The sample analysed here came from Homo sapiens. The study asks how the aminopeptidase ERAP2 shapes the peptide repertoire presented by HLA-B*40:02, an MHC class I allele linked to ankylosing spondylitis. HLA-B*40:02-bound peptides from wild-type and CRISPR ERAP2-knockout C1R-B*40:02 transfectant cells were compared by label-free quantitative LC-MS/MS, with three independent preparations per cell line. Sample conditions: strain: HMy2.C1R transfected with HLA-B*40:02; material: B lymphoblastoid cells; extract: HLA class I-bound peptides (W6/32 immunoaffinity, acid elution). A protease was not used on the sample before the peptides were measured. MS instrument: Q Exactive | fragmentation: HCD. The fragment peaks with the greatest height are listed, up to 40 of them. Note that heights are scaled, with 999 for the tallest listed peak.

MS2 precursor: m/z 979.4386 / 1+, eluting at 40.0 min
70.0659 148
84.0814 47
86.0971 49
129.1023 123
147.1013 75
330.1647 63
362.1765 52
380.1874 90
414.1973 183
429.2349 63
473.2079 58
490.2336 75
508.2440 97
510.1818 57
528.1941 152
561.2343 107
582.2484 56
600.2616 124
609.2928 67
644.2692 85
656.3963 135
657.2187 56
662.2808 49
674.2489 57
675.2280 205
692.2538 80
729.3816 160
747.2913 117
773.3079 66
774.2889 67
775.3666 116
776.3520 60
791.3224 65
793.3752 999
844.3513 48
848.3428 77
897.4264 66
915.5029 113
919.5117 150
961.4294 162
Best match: GEPSTQM[+15.9949]TL
Est. probability: 99%
Modifications: oxidation on M7
Formula: C39H66N10O17S
Explained intensity: 60%
Cleavages seen: 6 of 8
Neutral mass: 978.431 Da
Fragment assignments:
70.0659 148 imm. P
84.0814 47 unassigned
86.0971 49 imm. L/I
129.1023 123 unassigned
147.1013 75 unassigned
330.1647 63 unassigned
362.1765 52 y3-H2O
380.1874 90 y3
414.1973 183 int PSTQ
429.2349 63 unassigned
473.2079 58 unassigned
490.2336 75 y4-H2O
508.2440 97 y4
510.1818 57 unassigned
528.1941 152 unassigned
561.2343 107 int PSTQM[+15.9949]
582.2484 56 b6-H2O
600.2616 124 b6
609.2928 67 y5
644.2692 85 unassigned
656.3963 135 unassigned
657.2187 56 unassigned
662.2808 49 int PSTQM[+15.9949]T
674.2489 57 unassigned
675.2280 205 unassigned
692.2538 80 unassigned
729.3816 160 y7-CH4SO
747.2913 117 b7
773.3079 66 unassigned
774.2889 67 unassigned
775.3666 116 y7-H2O
776.3520 60 y7-NH3
791.3224 65 unassigned
793.3752 999 y7
844.3513 48 unassigned
848.3428 77 b8
897.4264 66 unassigned
915.5029 113 unassigned
919.5117 150 unassigned
961.4294 162 parent-H2O